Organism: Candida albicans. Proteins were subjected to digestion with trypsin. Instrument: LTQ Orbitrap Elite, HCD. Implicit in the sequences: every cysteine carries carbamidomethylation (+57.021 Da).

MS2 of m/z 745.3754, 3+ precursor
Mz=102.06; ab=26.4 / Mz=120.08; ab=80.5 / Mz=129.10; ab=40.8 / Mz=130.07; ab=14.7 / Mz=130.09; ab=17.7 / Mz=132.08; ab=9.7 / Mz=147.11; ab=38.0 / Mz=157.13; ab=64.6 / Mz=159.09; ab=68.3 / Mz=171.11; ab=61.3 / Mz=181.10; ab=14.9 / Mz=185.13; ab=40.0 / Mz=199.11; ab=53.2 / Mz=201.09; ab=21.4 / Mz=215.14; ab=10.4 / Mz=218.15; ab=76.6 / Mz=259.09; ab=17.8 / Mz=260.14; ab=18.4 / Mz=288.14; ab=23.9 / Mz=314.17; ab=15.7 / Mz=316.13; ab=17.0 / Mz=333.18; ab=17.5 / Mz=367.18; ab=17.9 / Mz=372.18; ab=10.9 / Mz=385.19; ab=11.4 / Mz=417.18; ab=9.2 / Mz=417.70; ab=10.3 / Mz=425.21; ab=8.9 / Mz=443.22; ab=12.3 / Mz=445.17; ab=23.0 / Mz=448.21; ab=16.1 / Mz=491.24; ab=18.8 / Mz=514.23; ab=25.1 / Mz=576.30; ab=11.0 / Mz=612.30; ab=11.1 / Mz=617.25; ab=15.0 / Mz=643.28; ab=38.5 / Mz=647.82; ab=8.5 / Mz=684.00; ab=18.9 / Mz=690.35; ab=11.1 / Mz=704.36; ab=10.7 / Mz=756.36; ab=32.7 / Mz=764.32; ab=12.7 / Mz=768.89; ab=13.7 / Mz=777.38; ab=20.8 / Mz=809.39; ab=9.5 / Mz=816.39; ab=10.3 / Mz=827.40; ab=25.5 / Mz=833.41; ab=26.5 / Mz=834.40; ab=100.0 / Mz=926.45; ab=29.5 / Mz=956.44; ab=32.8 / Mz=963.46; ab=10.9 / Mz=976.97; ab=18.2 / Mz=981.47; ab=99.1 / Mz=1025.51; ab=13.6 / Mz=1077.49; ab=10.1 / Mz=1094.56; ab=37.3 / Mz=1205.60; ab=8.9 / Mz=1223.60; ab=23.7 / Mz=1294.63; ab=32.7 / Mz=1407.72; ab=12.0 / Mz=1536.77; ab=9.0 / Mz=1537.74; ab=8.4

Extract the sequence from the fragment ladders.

At charge 3+, a precursor m/z of 745.3754 gives a neutral mass of 2233.104 Da.

Reading from the C-terminal end, the y series starts at water plus a proton (19.018):
y1 147.11: +128.09 = K
y2 218.15: +71.04 = A
y3 333.18: +115.03 = D
y4 448.21: +115.03 = D
y5 576.30: +128.09 = K
y6 690.35: +114.05 = N
y7 777.38: +87.03 = S
y8 834.40: +57.02 = G
y9 981.47: +147.07 = F
y10 1094.56: +113.09 = L/I
y11 1223.60: +129.04 = E
y12 1294.63: +71.03 = A
y13 1407.72: +113.09 = L/I
y14 1536.77: +129.05 = E
What is left from the last y ion to MH+: 697.34 = a stretch of undetermined residues

We read the b series from the N-terminus, starting from a proton (1.007):
b2 185.13: +184.12 = possibly A + L/I
b ion 827.40: +642.27 = a stretch of undetermined residues

b 185.13 plus y 1536.77 differs from the neutral mass plus two protons by 513.22 = a stretch of undetermined residues

That gives <184.12><513.22>ELAELFGSNKDDAK; these steps do not settle the rest. Mass does not tell L from I, so L stands for either.

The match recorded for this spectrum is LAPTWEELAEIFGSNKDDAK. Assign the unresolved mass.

LA weighs 184.121, for the gap of 184.12.
PTWE weighs 513.222, for the gap of 513.22.
Its calculated mass is 2233.090 Da, and the precursor gives 2233.104.

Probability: 99%
Annotation: 834.40 (y8) | 981.47 (y9) | 120.08 (imm F) | 218.15 (y2) | 159.09 (imm W) | 157.13 (a2) | 171.11 (internal PT-CO) | 199.11 (internal PT) | 129.10 (y1-H2O) | 185.13 (b2) | 643.28 (internal PTWEE) | 147.11 (y1) | 1094.56 (y10) | 1294.63 (y12) | 756.36 (internal PTWEEL) | 926.45 (y16²⁺) | 833.41 (y15²⁺) | 102.06 (imm E) | 827.40 (b7) | 514.23 (internal PTWE) | 288.14 (internal TW) | 1223.60 (y11) | 445.17 (internal WEE) | 201.09 (internal AE) | 777.38 (y7) | 684.00 (y18³⁺) | 491.24 (y9²⁺) | 260.14 (internal TW-CO) | 976.97 (y17²⁺) | 367.18 (internal PTW-H2O) | 259.09 (internal EE) | 130.09 (y1-NH3) | 333.18 (y3) | 316.13 (internal WE) | 448.21 (y4) | 314.17 (internal ELA) | 181.10 (internal PT-H2O) | 768.89 (y14²⁺) | 1025.51 (y18²⁺) | 443.22 (internal EELA) | 1407.72 (y13) | 385.19 (internal PTW) | 612.30 (y11²⁺) | 690.35 (y6) | 576.30 (y5) | 372.18 (internal EEL) | 963.46 (y9-H2O) | 704.36 (y13²⁺) | 816.39 (y8-H2O) | 417.70 (y8²⁺) | 809.39 (b7-H2O) | 417.18 (internal TWE) | 1536.77 (y14) | 1205.60 (y11-H2O) | 647.82 (y12²⁺)